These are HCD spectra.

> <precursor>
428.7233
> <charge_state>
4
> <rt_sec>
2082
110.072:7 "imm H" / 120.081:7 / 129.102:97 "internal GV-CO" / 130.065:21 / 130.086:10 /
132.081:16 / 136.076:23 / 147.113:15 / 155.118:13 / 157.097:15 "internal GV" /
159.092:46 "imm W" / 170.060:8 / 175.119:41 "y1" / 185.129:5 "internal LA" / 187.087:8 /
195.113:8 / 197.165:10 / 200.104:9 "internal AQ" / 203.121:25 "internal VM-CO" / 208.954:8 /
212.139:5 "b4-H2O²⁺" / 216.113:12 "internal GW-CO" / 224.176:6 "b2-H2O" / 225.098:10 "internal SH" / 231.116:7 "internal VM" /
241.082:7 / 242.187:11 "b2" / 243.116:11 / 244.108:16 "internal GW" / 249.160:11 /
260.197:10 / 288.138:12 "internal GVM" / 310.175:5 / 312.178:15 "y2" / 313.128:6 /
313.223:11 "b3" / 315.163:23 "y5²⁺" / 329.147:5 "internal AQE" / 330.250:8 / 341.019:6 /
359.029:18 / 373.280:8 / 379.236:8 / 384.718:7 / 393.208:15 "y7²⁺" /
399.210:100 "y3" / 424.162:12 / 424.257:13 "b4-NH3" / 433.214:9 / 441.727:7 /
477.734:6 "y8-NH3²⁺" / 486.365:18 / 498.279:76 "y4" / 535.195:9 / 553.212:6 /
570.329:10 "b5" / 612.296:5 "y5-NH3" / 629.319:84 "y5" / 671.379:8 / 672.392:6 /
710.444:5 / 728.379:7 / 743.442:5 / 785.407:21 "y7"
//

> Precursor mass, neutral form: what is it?
Neutral mass = 4 × (m/z − 1.00728) = 1710.864 Da.

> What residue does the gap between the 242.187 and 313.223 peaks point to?
Observed difference: 71.036. Matching residue: alanine (A). Residue mass: 71.037.

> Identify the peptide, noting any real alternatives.
KLAQENGWGVMVSHR
Posterior probability: 0.99

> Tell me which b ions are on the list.
b2, b3 and b5.

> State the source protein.
Gamma-enolase (ENO2, P09104), residues 358 to 372.

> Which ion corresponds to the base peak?
For m/z 399.210, the assignment is y3: the last 3 residues (SHR), charge 1+.

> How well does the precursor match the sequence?
The calculated value is m/z 428.7229, and the resulting error is +1.0 ppm.